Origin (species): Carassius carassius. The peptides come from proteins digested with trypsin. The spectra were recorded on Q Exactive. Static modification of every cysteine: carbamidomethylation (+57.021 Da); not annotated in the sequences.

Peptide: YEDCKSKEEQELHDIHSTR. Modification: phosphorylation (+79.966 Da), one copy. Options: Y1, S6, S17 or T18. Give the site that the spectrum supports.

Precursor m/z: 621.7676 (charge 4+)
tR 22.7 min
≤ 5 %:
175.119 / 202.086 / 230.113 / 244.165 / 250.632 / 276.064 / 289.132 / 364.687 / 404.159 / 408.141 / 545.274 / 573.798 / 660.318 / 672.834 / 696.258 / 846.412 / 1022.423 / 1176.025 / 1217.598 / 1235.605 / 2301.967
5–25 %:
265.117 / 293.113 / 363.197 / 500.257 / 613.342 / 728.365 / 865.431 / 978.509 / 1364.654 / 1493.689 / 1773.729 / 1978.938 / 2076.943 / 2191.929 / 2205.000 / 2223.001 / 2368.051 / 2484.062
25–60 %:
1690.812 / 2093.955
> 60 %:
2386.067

The modification sits at S6, so the peptide is YEDCKS(ph)KEEQELHDIHSTR. Agreement with b2 at 293.113, y16 at 2076.943 and y17 at 2191.929 is found for S6 but not for Y1. S6 accounts for y4 at 500.257, y5 at 613.342 and y7 at 865.431, which S17 cannot do. Judged by y4 at 500.257, y5 at 613.342 and y7 at 865.431, the fit is to S6 and not to T18.

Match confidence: 99%
Annotation: 175.119 y1 | 363.197 y3 | 500.257 y4 | 250.632 y4^2 | 613.342 y5 | 728.365 y6 | 364.687 y6^2 | 865.431 y7 | 978.509 y8 | 1235.605 y10 | 1364.654 y11 | 1493.689 y12 | 2076.943 y16 | 2191.929 y17 | 293.113 b2 | 408.141 b3 | 696.258 b5 | 545.274 y9-18^2 | 1217.598 y10-18 | 1690.812 y14-98 | 1978.938 y16-98 | 2093.955 y17-98 | 2223.001 y18-98 | 1022.423 b8-98 | 1773.729 b14-98 | 265.117 a2 | 276.064 int(DC) | 289.132 int(CK) | 404.159 int(DCK)